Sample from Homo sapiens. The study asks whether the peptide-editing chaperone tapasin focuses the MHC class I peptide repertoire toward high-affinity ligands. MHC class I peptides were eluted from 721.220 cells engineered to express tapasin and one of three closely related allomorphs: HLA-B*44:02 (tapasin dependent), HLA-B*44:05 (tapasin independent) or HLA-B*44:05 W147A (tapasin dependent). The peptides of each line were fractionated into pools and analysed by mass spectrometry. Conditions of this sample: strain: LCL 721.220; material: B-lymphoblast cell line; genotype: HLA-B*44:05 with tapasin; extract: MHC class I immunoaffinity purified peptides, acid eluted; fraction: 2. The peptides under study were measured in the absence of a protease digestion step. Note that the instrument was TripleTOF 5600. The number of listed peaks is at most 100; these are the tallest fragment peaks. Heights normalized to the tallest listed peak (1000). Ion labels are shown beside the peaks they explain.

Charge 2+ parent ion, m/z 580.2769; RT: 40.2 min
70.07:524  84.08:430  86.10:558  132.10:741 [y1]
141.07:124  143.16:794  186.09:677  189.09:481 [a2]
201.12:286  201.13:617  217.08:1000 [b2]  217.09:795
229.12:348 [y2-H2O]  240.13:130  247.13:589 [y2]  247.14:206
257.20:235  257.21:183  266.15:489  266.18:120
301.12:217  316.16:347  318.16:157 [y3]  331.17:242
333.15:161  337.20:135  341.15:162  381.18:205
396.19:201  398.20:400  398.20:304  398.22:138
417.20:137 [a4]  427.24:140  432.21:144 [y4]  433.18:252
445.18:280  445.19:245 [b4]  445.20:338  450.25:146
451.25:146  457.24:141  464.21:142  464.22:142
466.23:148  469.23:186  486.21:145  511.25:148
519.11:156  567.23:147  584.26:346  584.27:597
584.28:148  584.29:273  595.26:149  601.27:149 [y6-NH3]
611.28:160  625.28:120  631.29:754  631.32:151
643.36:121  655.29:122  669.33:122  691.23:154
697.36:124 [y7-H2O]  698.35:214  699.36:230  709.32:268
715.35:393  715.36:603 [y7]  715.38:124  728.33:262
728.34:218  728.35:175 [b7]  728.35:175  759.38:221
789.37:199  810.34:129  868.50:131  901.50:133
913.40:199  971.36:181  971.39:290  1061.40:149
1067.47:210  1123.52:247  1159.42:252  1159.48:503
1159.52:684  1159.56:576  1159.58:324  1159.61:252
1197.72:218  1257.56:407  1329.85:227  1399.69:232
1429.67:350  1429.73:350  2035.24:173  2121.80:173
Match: SEVEPSVNADL
Estimated probability: 0.99
PTMs: none
Monoisotopic mass: 1158.5404 Da
Cleavages seen: 6 of 10
Source protein: Protein SCAF11 (SCAF11, Q99590)
Organism: Homo sapiens
Precursor neutral mass: 1158.539 Da